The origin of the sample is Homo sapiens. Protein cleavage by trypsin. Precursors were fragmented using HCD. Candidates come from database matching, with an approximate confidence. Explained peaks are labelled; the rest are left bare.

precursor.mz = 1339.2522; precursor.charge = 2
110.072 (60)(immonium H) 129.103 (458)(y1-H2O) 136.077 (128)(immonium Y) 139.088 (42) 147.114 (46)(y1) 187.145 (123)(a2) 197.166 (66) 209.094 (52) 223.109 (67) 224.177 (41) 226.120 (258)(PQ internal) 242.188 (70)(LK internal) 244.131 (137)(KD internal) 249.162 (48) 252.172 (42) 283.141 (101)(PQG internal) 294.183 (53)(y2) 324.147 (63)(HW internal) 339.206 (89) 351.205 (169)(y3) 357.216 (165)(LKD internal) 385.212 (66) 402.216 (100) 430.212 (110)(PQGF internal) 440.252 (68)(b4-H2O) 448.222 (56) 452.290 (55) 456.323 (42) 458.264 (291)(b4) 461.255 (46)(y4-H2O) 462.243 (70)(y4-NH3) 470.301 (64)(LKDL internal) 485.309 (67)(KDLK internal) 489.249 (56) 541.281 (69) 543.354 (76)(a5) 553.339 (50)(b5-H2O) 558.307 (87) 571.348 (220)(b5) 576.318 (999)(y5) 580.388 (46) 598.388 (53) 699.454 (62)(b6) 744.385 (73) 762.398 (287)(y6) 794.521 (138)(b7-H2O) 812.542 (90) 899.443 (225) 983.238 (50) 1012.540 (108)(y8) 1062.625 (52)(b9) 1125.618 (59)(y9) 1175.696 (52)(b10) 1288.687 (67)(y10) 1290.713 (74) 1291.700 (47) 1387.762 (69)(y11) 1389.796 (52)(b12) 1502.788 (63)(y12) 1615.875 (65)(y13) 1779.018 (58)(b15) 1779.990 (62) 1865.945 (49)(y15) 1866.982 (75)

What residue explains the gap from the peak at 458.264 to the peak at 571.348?
Measured gap 113.084 versus residue mass 113.084: a match to leucine or isoleucine (L/I).

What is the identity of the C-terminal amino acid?
Lysine (K)

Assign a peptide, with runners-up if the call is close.
TLKDLKLSYLDVYLIHWPQGFK
Conf.: confident, 99%

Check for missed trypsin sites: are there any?
2; cleavage was missed after K3 and K6.

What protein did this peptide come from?
Aldo-keto reductase family 1 member B10 (AKR1B10, O60218), residues 96 to 117 (other genes whose proteins hold it: 1).

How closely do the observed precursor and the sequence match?
Error in ppm: +8.2 (calculated m/z 1339.2412).